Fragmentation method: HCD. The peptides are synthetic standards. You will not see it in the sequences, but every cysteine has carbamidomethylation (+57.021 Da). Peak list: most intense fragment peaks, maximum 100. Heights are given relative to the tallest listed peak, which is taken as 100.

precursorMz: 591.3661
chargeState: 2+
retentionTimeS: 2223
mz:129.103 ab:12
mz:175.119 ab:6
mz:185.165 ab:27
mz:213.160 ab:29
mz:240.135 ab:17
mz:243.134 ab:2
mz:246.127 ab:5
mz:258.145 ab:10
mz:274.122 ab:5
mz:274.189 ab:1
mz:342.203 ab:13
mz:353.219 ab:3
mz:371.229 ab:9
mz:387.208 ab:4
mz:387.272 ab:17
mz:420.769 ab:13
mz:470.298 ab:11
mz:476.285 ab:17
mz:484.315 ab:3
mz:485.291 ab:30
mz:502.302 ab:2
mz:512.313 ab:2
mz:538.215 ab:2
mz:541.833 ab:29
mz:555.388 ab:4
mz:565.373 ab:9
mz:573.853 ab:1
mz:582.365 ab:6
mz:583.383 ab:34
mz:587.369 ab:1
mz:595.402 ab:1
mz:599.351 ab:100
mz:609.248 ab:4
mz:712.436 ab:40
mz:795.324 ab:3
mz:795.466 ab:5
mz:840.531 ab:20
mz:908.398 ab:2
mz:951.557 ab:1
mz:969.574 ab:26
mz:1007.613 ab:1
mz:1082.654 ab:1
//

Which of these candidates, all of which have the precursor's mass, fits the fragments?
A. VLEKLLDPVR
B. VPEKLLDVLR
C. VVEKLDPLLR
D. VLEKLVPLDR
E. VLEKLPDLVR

VLEKLPDLVR, labeled E. Compare the matched b and y ions: 15 for A, 7 for B, 4 for C, 14 for D and 18 for E.

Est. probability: 0.99
Fragment matches:
175.12  y1+
185.17  a2+
213.16  b2+
240.14  int EK-H2O
243.13  int LE
258.15  int EK
274.19  y2+
342.20  b3+
353.22  int LEK-H2O
371.23  int LEK
387.27  y3+
420.77  y7++
470.30  b4+
476.29  y8-H2O++
484.32  int LEKL
485.29  y8++
502.30  y4+
541.83  y9++
555.39  a5+
565.37  b5-H2O+
582.37  precursor-H2O++
583.38  b5+
599.35  y5+
712.44  y6+
795.47  b7+
840.53  y7+
951.56  y8-H2O+
969.57  y8+
1007.61  b9+
1082.65  y9+